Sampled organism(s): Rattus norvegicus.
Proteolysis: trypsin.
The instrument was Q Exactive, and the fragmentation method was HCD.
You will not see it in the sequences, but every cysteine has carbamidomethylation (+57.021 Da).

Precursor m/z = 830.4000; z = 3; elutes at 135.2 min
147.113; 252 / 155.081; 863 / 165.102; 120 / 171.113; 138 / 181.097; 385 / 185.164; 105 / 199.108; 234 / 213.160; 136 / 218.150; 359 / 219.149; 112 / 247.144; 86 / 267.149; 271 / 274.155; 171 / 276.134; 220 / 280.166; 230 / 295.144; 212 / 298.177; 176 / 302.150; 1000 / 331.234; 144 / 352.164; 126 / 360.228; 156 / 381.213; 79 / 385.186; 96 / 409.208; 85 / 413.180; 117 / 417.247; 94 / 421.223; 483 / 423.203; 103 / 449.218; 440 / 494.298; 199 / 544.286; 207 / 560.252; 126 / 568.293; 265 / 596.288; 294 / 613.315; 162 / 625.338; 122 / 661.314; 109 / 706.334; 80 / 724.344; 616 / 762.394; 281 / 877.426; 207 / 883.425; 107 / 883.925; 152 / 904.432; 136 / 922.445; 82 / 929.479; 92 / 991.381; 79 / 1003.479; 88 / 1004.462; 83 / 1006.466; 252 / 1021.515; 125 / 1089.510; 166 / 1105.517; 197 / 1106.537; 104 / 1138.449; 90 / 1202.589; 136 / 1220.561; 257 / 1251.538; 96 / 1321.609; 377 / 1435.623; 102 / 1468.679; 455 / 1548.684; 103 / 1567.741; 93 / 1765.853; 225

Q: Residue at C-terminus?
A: K, lysine.

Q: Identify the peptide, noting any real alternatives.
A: PGFFFQPTVFTDVEDHMYIAK (prob. 0.99)

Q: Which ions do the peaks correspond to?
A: {"147.113": "y1", "155.081": "b2", "171.113": "internal PT-CO", "181.097": "internal PT-H2O", "199.108": "internal PT", "218.150": "y2", "219.149": "internal VF-CO", "247.144": "internal VF", "267.149": "internal FF-CO", "274.155": "a3", "276.134": "internal FQ", "280.166": "internal PTV-H2O", "295.144": "internal FF", "298.177": "internal PTV", "302.150": "b3", "331.234": "y3", "352.164": "internal GFF", "421.223": "a4", "423.203": "internal FFQ", "449.218": "b4", "494.298": "y4", "568.293": "a5", "596.288": "b5", "625.338": "y5", "661.314": "y11^2", "706.334": "b6-H2O", "724.344": "b6", "762.394": "y6", "877.426": "y7", "883.425": "y15^2", "883.925": "y15^2 M+1", "904.432": "b8-H2O", "922.445": "b8", "1006.466": "y8", "1021.515": "b9", "1220.561": "y10", "1321.609": "y11", "1468.679": "y12", "1567.741": "y13", "1765.853": "y15"}

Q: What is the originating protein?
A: Cytosolic 10-formyltetrahydrofolate dehydrogenase (Aldh1l1, P28037), residues 782 to 802; it is shared, with other genes numbering 1.